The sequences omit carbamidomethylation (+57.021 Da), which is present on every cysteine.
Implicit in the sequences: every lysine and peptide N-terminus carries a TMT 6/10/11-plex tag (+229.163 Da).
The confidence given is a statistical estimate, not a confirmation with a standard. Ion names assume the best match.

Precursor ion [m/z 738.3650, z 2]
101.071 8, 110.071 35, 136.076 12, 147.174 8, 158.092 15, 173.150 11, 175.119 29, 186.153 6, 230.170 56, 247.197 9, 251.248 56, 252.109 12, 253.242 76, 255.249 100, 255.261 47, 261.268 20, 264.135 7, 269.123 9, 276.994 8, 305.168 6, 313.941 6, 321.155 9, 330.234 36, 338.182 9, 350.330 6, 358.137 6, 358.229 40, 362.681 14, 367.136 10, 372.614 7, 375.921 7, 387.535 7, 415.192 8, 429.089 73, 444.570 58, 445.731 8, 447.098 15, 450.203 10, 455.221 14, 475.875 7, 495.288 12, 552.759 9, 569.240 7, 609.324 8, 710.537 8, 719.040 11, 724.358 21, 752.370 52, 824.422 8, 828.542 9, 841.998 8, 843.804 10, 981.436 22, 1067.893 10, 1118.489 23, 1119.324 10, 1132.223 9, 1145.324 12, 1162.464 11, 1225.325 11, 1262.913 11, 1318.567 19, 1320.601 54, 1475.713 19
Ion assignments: y1 (175.119); y2 (338.182); y6 (752.370); y8 (981.436); y9 (1118.489); b1 (358.229); b2 (495.288); b3 (609.324); b4 (724.358); b6 2+ (455.221); y1-NH3 (158.092); y2-NH3 (321.155); a1 (330.234); p (1475.713); internal-NDQ (358.137); internal-HND (367.136); internal-QGTQ (415.192); imm Q (101.071); imm H (110.071); imm Y (136.076); cleaved tag (230.170)
Candidate sequences:
1. QHNDQGTQYR 0.99
Molecular formula: C58[13C]4H95N20[15N]O21
Mass error: +2.6 ppm
Share of listed intensity explained: 35%
Backbone bonds with an ion: 7 of 9
Protein's organism: Cyprinodon variegatus
Measured neutral mass: 1474.715 Da
Residues the ladder does not order: Q5-G6, T7-Q8

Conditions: The biological source of the sample is Cyprinodon variegatus. Protease used: trypsin. Spectrometer: LTQ Orbitrap Elite.